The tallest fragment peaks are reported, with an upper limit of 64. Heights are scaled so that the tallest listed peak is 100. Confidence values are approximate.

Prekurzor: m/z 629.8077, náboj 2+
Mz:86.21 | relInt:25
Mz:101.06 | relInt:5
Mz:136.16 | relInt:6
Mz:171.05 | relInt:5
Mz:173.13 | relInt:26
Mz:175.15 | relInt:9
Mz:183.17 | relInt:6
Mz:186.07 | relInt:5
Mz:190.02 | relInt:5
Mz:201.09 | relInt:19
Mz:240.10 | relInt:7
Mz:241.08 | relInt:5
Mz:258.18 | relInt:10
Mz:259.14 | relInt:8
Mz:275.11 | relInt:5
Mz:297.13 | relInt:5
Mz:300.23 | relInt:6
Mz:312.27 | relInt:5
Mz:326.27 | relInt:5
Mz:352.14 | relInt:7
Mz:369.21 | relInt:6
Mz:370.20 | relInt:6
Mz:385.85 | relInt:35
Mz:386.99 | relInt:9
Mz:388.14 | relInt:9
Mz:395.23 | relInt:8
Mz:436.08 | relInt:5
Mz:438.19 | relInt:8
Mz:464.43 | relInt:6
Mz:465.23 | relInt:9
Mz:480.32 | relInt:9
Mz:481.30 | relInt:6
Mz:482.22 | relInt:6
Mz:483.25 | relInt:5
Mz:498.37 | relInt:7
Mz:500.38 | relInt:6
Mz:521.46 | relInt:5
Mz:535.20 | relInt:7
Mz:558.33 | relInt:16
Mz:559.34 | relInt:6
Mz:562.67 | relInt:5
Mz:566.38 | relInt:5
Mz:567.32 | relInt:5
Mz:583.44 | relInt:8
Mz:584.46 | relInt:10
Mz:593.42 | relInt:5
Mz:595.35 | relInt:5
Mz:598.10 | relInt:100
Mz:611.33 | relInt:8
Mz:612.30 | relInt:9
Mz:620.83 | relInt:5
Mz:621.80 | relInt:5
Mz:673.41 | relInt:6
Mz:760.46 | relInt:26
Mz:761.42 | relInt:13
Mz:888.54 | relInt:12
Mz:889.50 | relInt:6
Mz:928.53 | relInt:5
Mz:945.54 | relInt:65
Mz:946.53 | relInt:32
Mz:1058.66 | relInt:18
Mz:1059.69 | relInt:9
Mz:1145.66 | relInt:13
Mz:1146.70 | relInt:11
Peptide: ISIGQSDYGYR (confidence 0.99)
Modified residues: none; Formula: C55H83N15O19; Calculated monoisotopic mass: 1257.5990 Da; Precursor mass error: +1.5 ppm; Share of listed intensity explained: 40%; Bonds covered: 9 of 10; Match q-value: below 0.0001; Protein match: Uncharacterized protein (TGME49_260825, A0A125YP94); Residues: 76-86; Precursor neutral mass: 1257.601 Da
Fragment matches:
Mz:86.21 | relInt:25 | ann:none
Mz:101.06 | relInt:5 | ann:none
Mz:136.16 | relInt:6 | ann:immonium Y
Mz:171.05 | relInt:5 | ann:none
Mz:173.13 | relInt:26 | ann:a2
Mz:175.15 | relInt:9 | ann:y1
Mz:183.17 | relInt:6 | ann:b2-18
Mz:186.07 | relInt:5 | ann:none
Mz:190.02 | relInt:5 | ann:none
Mz:201.09 | relInt:19 | ann:none
Mz:240.10 | relInt:7 | ann:none
Mz:241.08 | relInt:5 | ann:none
Mz:258.18 | relInt:10 | ann:none
Mz:259.14 | relInt:8 | ann:none
Mz:275.11 | relInt:5 | ann:none
Mz:297.13 | relInt:5 | ann:none
Mz:300.23 | relInt:6 | ann:none
Mz:312.27 | relInt:5 | ann:none
Mz:326.27 | relInt:5 | ann:none
Mz:352.14 | relInt:7 | ann:none
Mz:369.21 | relInt:6 | ann:none
Mz:370.20 | relInt:6 | ann:none
Mz:385.85 | relInt:35 | ann:none
Mz:386.99 | relInt:9 | ann:none
Mz:388.14 | relInt:9 | ann:none
Mz:395.23 | relInt:8 | ann:y3
Mz:436.08 | relInt:5 | ann:none
Mz:438.19 | relInt:8 | ann:none
Mz:464.43 | relInt:6 | ann:none
Mz:465.23 | relInt:9 | ann:none
Mz:480.32 | relInt:9 | ann:none
Mz:481.30 | relInt:6 | ann:none
Mz:482.22 | relInt:6 | ann:none
Mz:483.25 | relInt:5 | ann:none
Mz:498.37 | relInt:7 | ann:none
Mz:500.38 | relInt:6 | ann:none
Mz:521.46 | relInt:5 | ann:none
Mz:535.20 | relInt:7 | ann:none
Mz:558.33 | relInt:16 | ann:y4
Mz:559.34 | relInt:6 | ann:y4 M+1
Mz:562.67 | relInt:5 | ann:none
Mz:566.38 | relInt:5 | ann:none
Mz:567.32 | relInt:5 | ann:none
Mz:583.44 | relInt:8 | ann:none
Mz:584.46 | relInt:10 | ann:none
Mz:593.42 | relInt:5 | ann:none
Mz:595.35 | relInt:5 | ann:none
Mz:598.10 | relInt:100 | ann:none
Mz:611.33 | relInt:8 | ann:none
Mz:612.30 | relInt:9 | ann:none
Mz:620.83 | relInt:5 | ann:none
Mz:621.80 | relInt:5 | ann:none
Mz:673.41 | relInt:6 | ann:y5
Mz:760.46 | relInt:26 | ann:y6
Mz:761.42 | relInt:13 | ann:y6 M+1
Mz:888.54 | relInt:12 | ann:y7
Mz:889.50 | relInt:6 | ann:y7 M+1
Mz:928.53 | relInt:5 | ann:y8-17
Mz:945.54 | relInt:65 | ann:y8
Mz:946.53 | relInt:32 | ann:y8 M+1
Mz:1058.66 | relInt:18 | ann:y9
Mz:1059.69 | relInt:9 | ann:y9 M+1
Mz:1145.66 | relInt:13 | ann:y10
Mz:1146.70 | relInt:11 | ann:y10 M+1

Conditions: Sample: Toxoplasma gondii. For digestion, trypsin was used. The data come from Orbitrap Eclipse. The fragment scans are low resolution (about ±0.5 m/z).